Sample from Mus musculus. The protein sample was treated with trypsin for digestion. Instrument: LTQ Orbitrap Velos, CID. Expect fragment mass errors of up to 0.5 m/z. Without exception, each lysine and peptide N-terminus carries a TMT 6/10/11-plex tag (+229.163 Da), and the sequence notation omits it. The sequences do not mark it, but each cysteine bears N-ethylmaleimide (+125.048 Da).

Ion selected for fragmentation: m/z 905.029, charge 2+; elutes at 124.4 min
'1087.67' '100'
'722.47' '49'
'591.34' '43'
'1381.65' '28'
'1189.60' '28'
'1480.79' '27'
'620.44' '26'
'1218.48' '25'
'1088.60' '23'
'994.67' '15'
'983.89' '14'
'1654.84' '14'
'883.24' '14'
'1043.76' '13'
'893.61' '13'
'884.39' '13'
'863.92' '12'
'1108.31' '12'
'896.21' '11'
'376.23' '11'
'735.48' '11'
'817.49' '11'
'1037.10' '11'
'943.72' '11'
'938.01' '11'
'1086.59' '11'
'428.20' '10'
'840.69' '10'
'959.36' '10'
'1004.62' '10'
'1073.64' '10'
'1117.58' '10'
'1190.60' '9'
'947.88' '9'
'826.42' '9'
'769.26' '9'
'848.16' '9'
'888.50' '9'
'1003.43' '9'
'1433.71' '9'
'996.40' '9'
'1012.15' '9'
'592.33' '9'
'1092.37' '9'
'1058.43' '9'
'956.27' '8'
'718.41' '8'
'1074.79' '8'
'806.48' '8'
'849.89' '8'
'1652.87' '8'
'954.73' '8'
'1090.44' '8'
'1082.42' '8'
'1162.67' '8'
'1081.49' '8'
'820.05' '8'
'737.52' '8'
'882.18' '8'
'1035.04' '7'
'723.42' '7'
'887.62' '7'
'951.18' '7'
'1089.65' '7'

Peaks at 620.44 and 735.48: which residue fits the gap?
Difference 115.04, in line with aspartate (D) (residue mass 115.03).

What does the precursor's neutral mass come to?
1808.043 Da, found by subtracting 1.00728 from the m/z and multiplying the difference by 2.

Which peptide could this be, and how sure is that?
VVYMPALADMLK, probability 0.99

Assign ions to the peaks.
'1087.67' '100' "y8"
'722.47' '49' "b4"
'591.34' '43' "b3"
'1381.65' '28' "y10"
'1189.60' '28' "b9"
'1480.79' '27' "y11"
'620.44' '26' "y3"
'1218.48' '25' "y9"
'1088.60' '23' "y8 13C"
'994.67' '15' "?"
'983.89' '14' "?"
'1654.84' '14' "?"
'883.24' '14' "?"
'1043.76' '13' "?"
'893.61' '13' "?"
'884.39' '13' "?"
'863.92' '12' "?"
'1108.31' '12' "?"
'896.21' '11' "precursor-H2O 2+"
'376.23' '11' "y1"
'735.48' '11' "y4"
'817.49' '11' "?"
'1037.10' '11' "?"
'943.72' '11' "?"
'938.01' '11' "?"
'1086.59' '11' "?"
'428.20' '10' "b2"
'840.69' '10' "?"
'959.36' '10' "?"
'1004.62' '10' "?"
'1073.64' '10' "?"
'1117.58' '10' "?"
'1190.60' '9' "b9 13C"
'947.88' '9' "?"
'826.42' '9' "?"
'769.26' '9' "?"
'848.16' '9' "?"
'888.50' '9' "?"
'1003.43' '9' "b7"
'1433.71' '9' "b11"
'996.40' '9' "?"
'1012.15' '9' "?"
'592.33' '9' "b3 13C"
'1092.37' '9' "?"
'1058.43' '9' "?"
'956.27' '8' "?"
'718.41' '8' "y4-NH3"
'1074.79' '8' "?"
'806.48' '8' "y5"
'849.89' '8' "?"
'1652.87' '8' "?"
'954.73' '8' "?"
'1090.44' '8' "?"
'1082.42' '8' "?"
'1162.67' '8' "?"
'1081.49' '8' "?"
'820.05' '8' "?"
'737.52' '8' "?"
'882.18' '8' "?"
'1035.04' '7' "?"
'723.42' '7' "b4 13C"
'887.62' '7' "?"
'951.18' '7' "?"
'1089.65' '7' "?"

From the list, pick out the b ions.
b2, b3, b4, b7, b9 and b11.

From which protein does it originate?
F-box and leucine-rich repeat protein 18 (Fbxl18, E9PYR1), residues 627 to 638.